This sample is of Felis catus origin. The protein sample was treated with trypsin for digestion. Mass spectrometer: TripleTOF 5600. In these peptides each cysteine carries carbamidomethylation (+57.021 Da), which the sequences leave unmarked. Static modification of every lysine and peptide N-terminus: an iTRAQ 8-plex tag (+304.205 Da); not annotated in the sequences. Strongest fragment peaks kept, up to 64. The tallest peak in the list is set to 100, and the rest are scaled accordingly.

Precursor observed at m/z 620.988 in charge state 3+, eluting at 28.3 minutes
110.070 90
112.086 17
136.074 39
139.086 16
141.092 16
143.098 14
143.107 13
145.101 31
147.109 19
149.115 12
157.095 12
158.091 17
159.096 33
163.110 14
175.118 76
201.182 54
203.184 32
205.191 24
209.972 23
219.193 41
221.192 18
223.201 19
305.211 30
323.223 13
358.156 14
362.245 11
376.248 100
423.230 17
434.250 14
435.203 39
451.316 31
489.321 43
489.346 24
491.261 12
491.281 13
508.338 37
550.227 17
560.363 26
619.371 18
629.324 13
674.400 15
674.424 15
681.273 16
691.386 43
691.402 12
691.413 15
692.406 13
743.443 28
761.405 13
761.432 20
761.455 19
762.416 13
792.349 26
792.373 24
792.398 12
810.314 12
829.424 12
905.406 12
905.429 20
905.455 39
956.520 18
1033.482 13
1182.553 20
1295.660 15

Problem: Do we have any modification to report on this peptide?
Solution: Negative.

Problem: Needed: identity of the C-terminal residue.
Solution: Arginine, R.

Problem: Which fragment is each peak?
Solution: {"y1": 175.118, "y3": 435.203, "y4": 550.227, "y6": 792.349, "y7": 905.429, "y8": 1033.482, "b1": 376.248, "b4": 691.386, "b6": 956.520, "y1-NH3": 158.091, "int. LED": 358.156, "Imm-H": 110.070, "Imm-R-NH3": 112.086, "whole tag": 305.211}

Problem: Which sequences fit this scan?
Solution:
- ALSDHQILEDMER (prob. 0.99)

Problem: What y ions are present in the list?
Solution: y1, y3, y4, y6, y7 and y8.

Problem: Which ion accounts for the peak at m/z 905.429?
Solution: That peak, m/z 905.429, is y7: the last 7 residues (ILEDMER), charge 1+.

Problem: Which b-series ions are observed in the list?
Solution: b1, b4 and b6.

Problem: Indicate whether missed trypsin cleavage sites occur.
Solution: No missed cleavages.